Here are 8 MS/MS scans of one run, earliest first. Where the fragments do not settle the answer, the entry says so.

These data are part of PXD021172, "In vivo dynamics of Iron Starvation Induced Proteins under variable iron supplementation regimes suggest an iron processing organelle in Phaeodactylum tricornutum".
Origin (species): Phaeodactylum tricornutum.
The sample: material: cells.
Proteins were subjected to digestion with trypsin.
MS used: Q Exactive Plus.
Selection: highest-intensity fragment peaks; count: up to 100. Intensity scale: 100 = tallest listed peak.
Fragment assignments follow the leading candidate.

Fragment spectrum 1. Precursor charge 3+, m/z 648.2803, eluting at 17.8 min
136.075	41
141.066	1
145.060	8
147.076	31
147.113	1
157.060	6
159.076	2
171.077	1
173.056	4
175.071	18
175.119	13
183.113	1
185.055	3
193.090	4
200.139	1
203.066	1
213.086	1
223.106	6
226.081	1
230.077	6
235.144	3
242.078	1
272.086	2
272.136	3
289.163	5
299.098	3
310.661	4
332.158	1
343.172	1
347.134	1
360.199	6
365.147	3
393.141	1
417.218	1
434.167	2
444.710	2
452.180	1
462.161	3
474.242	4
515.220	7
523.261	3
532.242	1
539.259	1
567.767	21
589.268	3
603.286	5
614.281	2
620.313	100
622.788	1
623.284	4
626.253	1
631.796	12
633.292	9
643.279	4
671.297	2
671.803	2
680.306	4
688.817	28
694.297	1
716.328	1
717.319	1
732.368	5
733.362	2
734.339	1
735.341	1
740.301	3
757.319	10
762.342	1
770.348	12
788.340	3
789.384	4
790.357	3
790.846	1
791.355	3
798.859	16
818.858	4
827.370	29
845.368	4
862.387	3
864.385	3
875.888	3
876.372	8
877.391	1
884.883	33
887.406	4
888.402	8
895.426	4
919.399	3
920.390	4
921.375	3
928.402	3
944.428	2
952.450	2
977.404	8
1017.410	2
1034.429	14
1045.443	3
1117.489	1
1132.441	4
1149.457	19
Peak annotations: 175.119 y1, 289.163 y2, 360.199 y3, 523.261 y4, 620.313 y5, 310.661 y5^2+, 735.341 y6, 864.385 y7, 539.259 y9^2+, 567.767 y10^2+, 631.796 y11^2+, 688.817 y12^2+, 770.348 y13^2+, 798.859 y14^2+, 827.370 y15^2+, 884.883 y16^2+, 928.402 y17^2+, 175.071 b2, 272.136 y2-17, 343.172 y3-17, 603.286 y5-17, 622.788 y11-18^2+, 623.284 y11-17^2+, 680.306 y12-17^2+, 818.858 y15-17^2+, 876.372 y16-17^2+, 919.399 y17-18^2+, 157.060 b2-18, 272.086 b3-18, 147.076 a2, 145.060 internal N(deam)G-28, 173.056 internal N(deam)G, 185.055 internal SN(deam)-18, 203.066 internal SN(deam), 213.086 internal DP, 230.077 internal N(deam)GG, 332.158 internal PYA, 393.141 internal N(deam)GGY, 136.075 Imm-Y
Suggested sequence: SSN(deam)GGYNQGGREDPYANR
Conf.: 90%

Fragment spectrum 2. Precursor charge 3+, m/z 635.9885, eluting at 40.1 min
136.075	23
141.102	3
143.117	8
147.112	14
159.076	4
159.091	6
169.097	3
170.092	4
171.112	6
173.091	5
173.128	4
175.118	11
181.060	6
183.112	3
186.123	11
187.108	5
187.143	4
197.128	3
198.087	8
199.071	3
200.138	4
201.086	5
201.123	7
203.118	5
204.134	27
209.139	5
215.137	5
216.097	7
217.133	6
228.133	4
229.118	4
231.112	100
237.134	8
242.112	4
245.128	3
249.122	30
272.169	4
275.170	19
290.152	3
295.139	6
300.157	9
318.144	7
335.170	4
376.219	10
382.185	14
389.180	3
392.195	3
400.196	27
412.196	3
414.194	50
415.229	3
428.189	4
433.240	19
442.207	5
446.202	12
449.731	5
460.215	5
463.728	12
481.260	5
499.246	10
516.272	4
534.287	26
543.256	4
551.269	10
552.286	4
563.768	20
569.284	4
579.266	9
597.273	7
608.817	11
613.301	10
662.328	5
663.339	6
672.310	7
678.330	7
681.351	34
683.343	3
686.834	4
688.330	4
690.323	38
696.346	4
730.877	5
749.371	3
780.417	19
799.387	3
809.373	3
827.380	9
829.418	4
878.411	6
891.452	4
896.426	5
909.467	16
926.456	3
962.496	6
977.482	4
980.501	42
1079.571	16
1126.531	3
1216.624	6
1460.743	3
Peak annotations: 147.112 y1, 204.134 y2, 275.170 y3, 376.219 y4, 433.240 y5, 534.287 y6, 681.351 y7, 780.417 y8, 909.467 y9, 980.501 y10, 1079.571 y11, 1216.624 y12, 608.817 y12^2+, 690.323 b6, 827.380 b7, 414.194 b7^2+, 926.456 b8, 463.728 b8^2+, 499.246 b9^2+, 1126.531 b10, 563.768 b10^2+, 613.301 b11^2+, 686.834 b12^2+, 186.123 y2-18, 187.108 y2-17, 415.229 y5-18, 516.272 y6-18, 663.339 y7-18, 891.452 y9-18, 962.496 y10-18, 672.310 b6-18, 809.373 b7-18, 678.330 b12-17^2+, 662.328 a6, 799.387 a7, 143.117 internal VA-28, 159.076 internal TG, 171.112 internal VA, 173.091 internal TA, 197.128 internal PV, 198.087 internal SQ-18, 201.086 internal AE, 201.123 internal EV-28, 209.139 internal VH-28, 216.097 internal SQ, 229.118 internal EV, 231.112 internal FT-18, 237.134 internal VH, 249.122 internal FT, 300.157 internal VAE
Suggested sequence: FMSQPVHVAEVFTGTAGK
Conf.: 75%

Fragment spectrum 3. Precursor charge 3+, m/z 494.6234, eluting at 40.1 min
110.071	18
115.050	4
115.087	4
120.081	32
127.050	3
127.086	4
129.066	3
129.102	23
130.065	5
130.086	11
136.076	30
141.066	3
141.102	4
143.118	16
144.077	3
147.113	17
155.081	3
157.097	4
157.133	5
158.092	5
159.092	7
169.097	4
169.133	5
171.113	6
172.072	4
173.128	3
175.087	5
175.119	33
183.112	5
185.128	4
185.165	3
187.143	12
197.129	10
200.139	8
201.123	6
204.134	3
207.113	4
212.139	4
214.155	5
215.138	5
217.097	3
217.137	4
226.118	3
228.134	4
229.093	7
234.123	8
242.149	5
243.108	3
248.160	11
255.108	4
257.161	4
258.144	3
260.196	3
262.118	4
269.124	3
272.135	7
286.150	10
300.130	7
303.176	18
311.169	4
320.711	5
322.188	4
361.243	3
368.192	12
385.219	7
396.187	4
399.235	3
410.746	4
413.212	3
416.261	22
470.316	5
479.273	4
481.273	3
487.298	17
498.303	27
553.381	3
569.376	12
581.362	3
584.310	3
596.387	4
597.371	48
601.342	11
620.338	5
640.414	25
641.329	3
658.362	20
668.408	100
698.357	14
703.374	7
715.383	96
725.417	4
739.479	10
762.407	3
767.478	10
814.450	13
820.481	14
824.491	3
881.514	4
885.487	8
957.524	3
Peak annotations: 175.119 y1, 303.176 y2, 416.261 y3, 487.298 y4, 601.342 y5, 658.362 y6, 715.383 y7, 814.450 y8, 885.487 y9, 272.135 b2, 385.219 b3, 498.303 b4, 597.371 b5, 668.408 b6, 767.478 b7, 824.491 b8, 881.514 b9, 158.092 y1-17, 286.150 y2-17, 399.235 y3-17, 584.310 y5-17, 641.329 y6-17, 698.357 y7-17, 255.108 b2-17, 368.192 b3-17, 481.273 b4-17, 569.376 a5, 640.414 a6, 739.479 a7, 115.050 internal GG, 129.102 internal VG-28, 143.118 internal VA-28, 144.077 internal GN-28, 157.097 internal VG, 157.133 internal AL-28, 171.113 internal VA, 172.072 internal GN, 185.128 internal AL, 214.155 internal LQ-28, 228.134 internal AVG, 229.093 internal GGN, 242.149 internal LQ, 243.108 internal GNA, 300.130 internal GGNA
Suggested sequence: DRLIVAVGGNALQR
Conf.: 99%

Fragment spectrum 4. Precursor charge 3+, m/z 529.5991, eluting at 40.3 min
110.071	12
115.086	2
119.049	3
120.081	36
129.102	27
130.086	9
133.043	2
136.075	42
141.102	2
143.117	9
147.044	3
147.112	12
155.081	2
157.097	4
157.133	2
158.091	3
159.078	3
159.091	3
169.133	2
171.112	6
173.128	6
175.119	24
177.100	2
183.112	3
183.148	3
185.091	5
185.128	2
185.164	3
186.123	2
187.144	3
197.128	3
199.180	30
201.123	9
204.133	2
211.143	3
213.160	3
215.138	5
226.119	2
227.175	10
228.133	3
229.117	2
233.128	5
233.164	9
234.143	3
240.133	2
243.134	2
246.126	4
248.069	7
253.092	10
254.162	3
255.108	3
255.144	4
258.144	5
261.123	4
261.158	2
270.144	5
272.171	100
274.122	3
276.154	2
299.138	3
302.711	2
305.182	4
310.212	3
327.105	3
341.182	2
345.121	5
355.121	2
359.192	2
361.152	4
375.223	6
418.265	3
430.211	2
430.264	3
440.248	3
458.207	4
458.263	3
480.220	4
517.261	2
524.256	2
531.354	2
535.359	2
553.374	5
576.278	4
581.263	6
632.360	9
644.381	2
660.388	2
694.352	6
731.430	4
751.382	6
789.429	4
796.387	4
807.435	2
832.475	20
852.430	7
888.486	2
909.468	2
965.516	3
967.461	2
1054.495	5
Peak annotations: 175.119 y1, 272.171 y2, 524.256 y4, 751.382 y7, 852.430 y8, 965.516 y9, 261.123 b2, 158.091 y1-17, 254.162 y2-18, 255.144 y2-17, 233.128 a2, 228.133 internal GGL, 345.121 internal PSC(cam), 361.152 internal SC(cam)L, 458.207 internal PSC(cam)L, 110.071 Imm-H, 133.043 Imm-C(cam), 136.075 Imm-Y
Suggested sequence: YPSC(cam)LLTGGLHDPR picked at isotope +1
Conf.: 99%

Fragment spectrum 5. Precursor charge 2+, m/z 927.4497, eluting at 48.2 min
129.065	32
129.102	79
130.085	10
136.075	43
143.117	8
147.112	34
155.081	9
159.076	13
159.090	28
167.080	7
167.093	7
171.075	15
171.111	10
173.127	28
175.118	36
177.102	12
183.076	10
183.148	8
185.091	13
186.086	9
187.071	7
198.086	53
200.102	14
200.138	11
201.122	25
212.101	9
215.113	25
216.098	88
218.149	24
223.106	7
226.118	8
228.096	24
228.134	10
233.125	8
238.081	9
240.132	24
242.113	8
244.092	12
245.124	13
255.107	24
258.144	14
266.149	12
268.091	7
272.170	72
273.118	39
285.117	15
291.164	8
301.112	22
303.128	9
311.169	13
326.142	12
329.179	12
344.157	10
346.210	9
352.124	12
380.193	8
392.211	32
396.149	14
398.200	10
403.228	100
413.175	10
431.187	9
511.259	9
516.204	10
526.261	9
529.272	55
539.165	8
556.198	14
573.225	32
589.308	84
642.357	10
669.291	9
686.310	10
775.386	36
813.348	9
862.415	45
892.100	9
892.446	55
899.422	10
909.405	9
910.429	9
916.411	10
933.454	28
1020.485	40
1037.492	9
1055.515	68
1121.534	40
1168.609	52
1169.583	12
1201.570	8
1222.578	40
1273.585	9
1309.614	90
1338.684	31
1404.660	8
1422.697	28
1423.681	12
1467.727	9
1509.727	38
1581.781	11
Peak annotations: 147.112 y1, 218.149 y2, 346.210 y3, 403.228 y4, 589.308 y5, 775.386 y6, 862.415 y7, 933.454 y8, 1020.485 y9, 1121.534 y10, 1222.578 y11, 1309.614 y12, 1422.697 y13, 1509.727 y14, 129.065 b2, 216.098 b3, 344.157 b4, 431.187 b5, 129.102 y1-18, 130.085 y1-17, 200.138 y2-18, 201.122 y2-17, 329.179 y3-17, 198.086 b3-18, 326.142 b4-18, 413.175 b5-18, 526.261 b6-18, 159.076 internal AS, 186.086 internal GQ, 200.102 internal QA, 285.117 internal SQS-18, 303.128 internal SQS, 159.090 Imm-W
Suggested sequence: GASQSLSTTSASWWGQAK picked at isotope +1
Conf.: 99%

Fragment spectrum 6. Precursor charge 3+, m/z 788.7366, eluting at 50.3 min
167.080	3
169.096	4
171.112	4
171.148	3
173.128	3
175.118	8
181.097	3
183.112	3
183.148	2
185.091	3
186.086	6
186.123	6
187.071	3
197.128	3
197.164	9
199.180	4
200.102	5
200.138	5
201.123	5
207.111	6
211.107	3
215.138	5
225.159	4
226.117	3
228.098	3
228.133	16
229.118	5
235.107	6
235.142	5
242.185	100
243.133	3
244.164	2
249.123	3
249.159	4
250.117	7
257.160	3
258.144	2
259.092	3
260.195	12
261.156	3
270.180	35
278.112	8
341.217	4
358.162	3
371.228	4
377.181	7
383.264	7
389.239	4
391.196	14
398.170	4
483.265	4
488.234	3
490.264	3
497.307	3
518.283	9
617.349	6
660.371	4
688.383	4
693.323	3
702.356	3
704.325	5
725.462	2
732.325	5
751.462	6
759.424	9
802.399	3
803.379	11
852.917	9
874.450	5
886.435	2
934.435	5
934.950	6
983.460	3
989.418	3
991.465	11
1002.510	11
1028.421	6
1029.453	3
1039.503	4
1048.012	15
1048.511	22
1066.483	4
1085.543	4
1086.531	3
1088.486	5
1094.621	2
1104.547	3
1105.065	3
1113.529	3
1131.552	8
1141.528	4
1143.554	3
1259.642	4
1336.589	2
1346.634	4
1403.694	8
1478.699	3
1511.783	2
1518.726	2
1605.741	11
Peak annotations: 260.195 y2, 389.239 y3, 518.283 y4, 617.349 y5, 688.383 y6, 759.424 y7, 874.450 y8, 1002.510 y10, 1131.552 y11, 1259.642 y12, 1403.694 y14, 702.356 y14^2+, 1518.726 y15, 1605.741 y16, 852.917 y17^2+, 934.435 y18^2+, 991.465 y19^2+, 1048.012 y20^2+, 1104.547 y21^2+, 270.180 b2, 383.264 b3, 497.307 b4, 660.371 b5, 803.379 b15^2+, 371.228 y3-18, 1113.529 y11-18, 1039.503 y20-17^2+, 242.185 a2, 171.112 internal AV, 187.071 internal EG, 200.138 internal IN-28, 201.123 internal VE-28, 211.107 internal VE-18, 215.138 internal EI-28, 228.133 internal IN, 229.118 internal VE, 243.133 internal EI, 250.117 internal NY-28, 258.144 internal KE, 259.092 internal EE, 278.112 internal NY, 341.217 internal IIN, 358.162 internal VEE, 377.181 internal NYV, 391.196 internal INY, 490.264 internal INYV, 1048.511 y20^2+ isotope
Suggested sequence: (cam)-VIINYVSDGSKEGADAAVEEIK
Conf.: 85%

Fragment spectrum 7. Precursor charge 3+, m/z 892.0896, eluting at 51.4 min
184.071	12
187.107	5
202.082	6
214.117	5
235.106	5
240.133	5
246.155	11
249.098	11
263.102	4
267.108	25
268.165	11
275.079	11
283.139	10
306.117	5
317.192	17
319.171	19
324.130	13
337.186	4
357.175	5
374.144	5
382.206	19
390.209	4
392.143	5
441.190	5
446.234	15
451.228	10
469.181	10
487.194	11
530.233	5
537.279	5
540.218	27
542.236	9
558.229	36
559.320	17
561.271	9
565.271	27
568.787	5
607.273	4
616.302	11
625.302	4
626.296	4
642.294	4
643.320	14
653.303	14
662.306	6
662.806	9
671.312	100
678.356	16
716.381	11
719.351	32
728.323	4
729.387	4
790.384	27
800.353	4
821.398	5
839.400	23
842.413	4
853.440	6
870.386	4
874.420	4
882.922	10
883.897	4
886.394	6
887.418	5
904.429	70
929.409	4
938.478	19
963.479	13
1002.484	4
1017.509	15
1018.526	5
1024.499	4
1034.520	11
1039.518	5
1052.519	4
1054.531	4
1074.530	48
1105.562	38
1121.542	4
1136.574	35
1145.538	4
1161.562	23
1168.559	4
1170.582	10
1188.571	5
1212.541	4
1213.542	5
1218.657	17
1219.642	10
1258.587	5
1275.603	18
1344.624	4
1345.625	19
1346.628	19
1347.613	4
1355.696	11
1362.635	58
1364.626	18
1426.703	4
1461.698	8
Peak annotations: 246.155 y2, 317.192 y3, 446.234 y4, 559.320 y5, 719.351 y6, 790.384 y7, 904.429 y8, 1017.509 y9, 1074.530 y10, 1161.562 y11, 1275.603 y12, 1362.635 y13, 1461.698 y14, 267.108 b2, 324.130 b3, 487.194 b4, 558.229 b5, 671.312 b6, 839.400 b8, 938.478 b9, 1052.519 b10, 1212.541 b11, 800.353 b15^2+, 1258.587 y12-17, 1344.624 y13-18, 249.098 b2-18, 306.117 b3-18, 469.181 b4-18, 540.218 b5-18, 653.303 b6-18, 821.398 b8-18, 530.233 a5, 643.320 a6, 184.071 internal SN-18, 187.107 internal VS, 202.082 internal SN, 214.117 internal VN, 235.106 internal YA, 268.165 internal PAV, 275.079 internal NC(cam), 382.206 internal PAVN, 542.236 internal PAVNC(cam), 1213.542 b11 isotope, 1345.625 y13-18 isotope, 1346.628 y13-18 2nd isotope
Suggested sequence: EHGYAIPAVNC(cam)VSNSGINAC(cam)LEAAR picked at isotope +1
Conf.: 99%

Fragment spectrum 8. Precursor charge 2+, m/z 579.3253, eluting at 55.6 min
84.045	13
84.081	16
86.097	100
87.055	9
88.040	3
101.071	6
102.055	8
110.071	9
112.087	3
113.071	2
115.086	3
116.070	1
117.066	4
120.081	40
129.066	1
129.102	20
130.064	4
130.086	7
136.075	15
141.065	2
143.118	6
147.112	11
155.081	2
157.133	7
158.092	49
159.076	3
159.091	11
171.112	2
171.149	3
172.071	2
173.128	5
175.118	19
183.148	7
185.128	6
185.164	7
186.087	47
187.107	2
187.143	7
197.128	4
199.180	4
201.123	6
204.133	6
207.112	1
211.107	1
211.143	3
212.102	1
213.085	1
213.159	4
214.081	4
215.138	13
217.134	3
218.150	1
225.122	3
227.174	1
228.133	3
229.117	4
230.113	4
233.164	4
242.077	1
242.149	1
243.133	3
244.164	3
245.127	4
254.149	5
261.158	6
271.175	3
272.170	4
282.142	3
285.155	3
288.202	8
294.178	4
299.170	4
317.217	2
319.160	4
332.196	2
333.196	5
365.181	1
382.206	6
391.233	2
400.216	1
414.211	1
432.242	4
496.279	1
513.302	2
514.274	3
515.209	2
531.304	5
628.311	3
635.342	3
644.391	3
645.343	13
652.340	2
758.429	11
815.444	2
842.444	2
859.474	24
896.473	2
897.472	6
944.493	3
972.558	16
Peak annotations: 175.118 y1, 288.202 y2, 531.304 y4, 645.343 y5, 758.429 y6, 859.474 y7, 972.558 y8, 186.087 b2, 299.170 b3, 400.216 b4, 513.302 b5, 514.274 y4-17, 842.444 y7-17, 382.206 b4-18, 87.055 a1, 158.092 a2, 271.175 a3, 157.133 internal AI-28, 172.071 internal NG, 185.128 internal AI, 187.143 internal IT-28, 197.128 internal IT-18, 215.138 internal IT, 228.133 internal IN, 285.155 internal ING, 86.097 Imm-L/I, 112.087 Imm-R-17, 159.091 Imm-W
Suggested sequence: (cam)-GAITINGWLR
Conf.: 70%